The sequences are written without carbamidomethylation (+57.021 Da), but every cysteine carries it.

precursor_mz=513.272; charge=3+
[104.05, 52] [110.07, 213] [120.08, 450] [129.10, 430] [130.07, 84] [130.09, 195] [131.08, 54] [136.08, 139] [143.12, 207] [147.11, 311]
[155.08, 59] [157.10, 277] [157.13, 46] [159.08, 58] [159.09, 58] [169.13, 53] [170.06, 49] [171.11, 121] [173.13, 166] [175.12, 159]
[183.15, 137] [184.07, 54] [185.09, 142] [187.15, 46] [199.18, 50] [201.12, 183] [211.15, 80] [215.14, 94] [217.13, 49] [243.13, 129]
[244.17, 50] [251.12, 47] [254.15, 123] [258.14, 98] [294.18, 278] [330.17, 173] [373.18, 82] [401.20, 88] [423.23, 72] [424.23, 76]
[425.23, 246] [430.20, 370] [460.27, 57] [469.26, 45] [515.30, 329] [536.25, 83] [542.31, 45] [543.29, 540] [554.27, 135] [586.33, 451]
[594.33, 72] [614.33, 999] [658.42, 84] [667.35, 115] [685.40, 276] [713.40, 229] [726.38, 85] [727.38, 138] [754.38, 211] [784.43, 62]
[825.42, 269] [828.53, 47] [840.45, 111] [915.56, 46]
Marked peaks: 147.11 y1 | 294.18 y2 | 425.23 y3 | 554.27 y4 | 667.35 y5 | 754.38 y6 | 825.42 y7 | 373.18 b3 | 430.20 b4 | 543.29 b5 | 614.33 b6 | 713.40 b7 | 784.43 b8 | 129.10 y1-H2O | 130.09 y1-NH3 | 536.25 y4-H2O | 515.30 a5 | 586.33 a6 | 685.40 a7 | 131.08 int. AS-CO | 143.12 int. GI-CO | 159.08 int. AS | 171.11 int. GI | 173.13 int. SL-CO | 201.12 int. SL | 215.14 int. LE-CO | 243.13 int. LE | 258.14 int. VAS | 330.17 int. SLE | 401.20 int. ASLE | 104.05 immonium M | 120.08 immonium F
ID: RSEGIAVASLEMFK (prob. 99%)
Modifications: none | Share of listed intensity explained: 73% | Protein match: DUF1688-domain-containing protein (NCU01240, V5IMX0)

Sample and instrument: The sample was obtained from Neurospora crassa. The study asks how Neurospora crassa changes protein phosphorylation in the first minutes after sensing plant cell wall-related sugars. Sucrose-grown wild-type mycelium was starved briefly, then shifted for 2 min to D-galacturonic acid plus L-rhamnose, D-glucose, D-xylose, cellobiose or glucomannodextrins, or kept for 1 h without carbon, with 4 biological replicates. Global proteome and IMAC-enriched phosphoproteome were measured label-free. Recorded for this sample: strain: FGSC 2489; genotype: wild type; medium: Vogel's salts, pre-grown on 2% sucrose; treatment: D-xylose; dose: 2 mM; time: 2 minute. The digesting enzyme was trypsin. MS instrument: Q Exactive.